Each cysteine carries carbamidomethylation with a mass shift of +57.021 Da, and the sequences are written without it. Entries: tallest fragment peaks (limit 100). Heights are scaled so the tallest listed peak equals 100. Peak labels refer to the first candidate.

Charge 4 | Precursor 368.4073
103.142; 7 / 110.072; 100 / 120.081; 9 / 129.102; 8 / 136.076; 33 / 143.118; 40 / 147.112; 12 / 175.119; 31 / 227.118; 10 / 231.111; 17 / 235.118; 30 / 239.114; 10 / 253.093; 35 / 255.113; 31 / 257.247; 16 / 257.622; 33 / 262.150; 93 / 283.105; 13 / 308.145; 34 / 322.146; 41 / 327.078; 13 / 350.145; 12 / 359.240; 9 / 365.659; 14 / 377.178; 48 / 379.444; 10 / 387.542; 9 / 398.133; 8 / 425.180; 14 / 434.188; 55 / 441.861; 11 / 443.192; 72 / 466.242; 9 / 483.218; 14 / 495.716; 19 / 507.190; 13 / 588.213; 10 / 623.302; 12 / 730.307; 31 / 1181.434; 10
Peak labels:
y1 +R: 175.12
y2 +S: 262.15
y3 +D: 377.18
y4++ +H: 257.62
y5++ +T: 308.15
y6 +D: 730.31
y6++: 365.66
y7++ +H: 434.19
y8+++ +P: 322.15
y11+++ +PFD: 441.86
b4: 507.19
y7-H2O++: 425.18
b4-CH4SO: 443.19
internal PH: 235.12
internal TH: 239.11
internal HD: 253.09
internal DPH: 350.15
imm. H: 110.07
imm. F: 120.08
Possible peptides:
* M(+15.99)PFDPHDTHDSR | confident
PTMs: oxidation on M1 | Elemental formula: C61H87N19O22S | Calculated mass: 1469.5994 Da | Error: +0.5 ppm | Cleavages seen: 9 of 11 | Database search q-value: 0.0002

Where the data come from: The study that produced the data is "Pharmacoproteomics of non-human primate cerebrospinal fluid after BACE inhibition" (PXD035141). The sample was obtained from Macaca mulatta. Conditions of this sample: material: cerebrospinal fluid. For digestion, trypsin was used. Fragmentation by HCD; spectra measured on Q Exactive.